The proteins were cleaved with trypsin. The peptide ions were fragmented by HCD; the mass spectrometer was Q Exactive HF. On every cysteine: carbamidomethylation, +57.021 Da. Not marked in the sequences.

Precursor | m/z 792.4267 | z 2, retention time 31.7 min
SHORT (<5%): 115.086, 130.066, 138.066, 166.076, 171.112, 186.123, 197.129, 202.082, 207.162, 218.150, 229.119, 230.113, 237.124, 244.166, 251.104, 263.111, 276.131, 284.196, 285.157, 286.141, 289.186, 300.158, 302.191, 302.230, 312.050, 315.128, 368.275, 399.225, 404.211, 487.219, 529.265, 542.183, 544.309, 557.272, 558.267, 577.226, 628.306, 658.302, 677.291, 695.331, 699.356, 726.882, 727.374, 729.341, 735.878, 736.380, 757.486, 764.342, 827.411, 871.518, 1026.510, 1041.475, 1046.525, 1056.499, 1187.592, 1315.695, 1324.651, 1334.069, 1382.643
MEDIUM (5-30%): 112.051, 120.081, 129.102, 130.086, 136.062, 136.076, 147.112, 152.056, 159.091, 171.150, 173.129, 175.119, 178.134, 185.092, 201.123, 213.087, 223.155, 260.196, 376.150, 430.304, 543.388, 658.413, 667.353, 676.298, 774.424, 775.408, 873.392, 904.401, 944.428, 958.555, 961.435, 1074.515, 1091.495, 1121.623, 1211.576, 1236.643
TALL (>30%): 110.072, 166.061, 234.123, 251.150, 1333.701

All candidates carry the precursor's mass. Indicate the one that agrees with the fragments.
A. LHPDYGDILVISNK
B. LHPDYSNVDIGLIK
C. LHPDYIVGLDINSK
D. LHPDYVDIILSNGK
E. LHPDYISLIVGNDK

Answer: B (LHPDYSNVDIGLIK).

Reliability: very high
Peaks accounted for:
147.112	y1
260.196	y2
430.304	y4
543.388	y5
658.413	y6
757.486	y7
871.518	y8
958.555	y9
1121.623	y10
1236.643	y11
1333.701	y12
667.353	y12^2
735.878	y13^2
251.150	b2
1041.475	b9
1211.576	b11
1324.651	b12
129.102	y1-H2O
130.086	y1-NH3
1315.695	y12-H2O
726.882	y13-H2O^2
727.374	y13-NH3^2
223.155	a2
171.112	int IG
185.092	int PD-CO
201.123	int DI-CO
202.082	int SN
213.087	int PD
229.119	int DI
251.104	int YS
284.196	int IGL
286.141	int DIG
376.150	int PDY
399.225	int DIGL
577.226	int PDYSN
676.298	int PDYSNV
110.072	immonium H
136.076	immonium Y
736.380	y13^2 iso1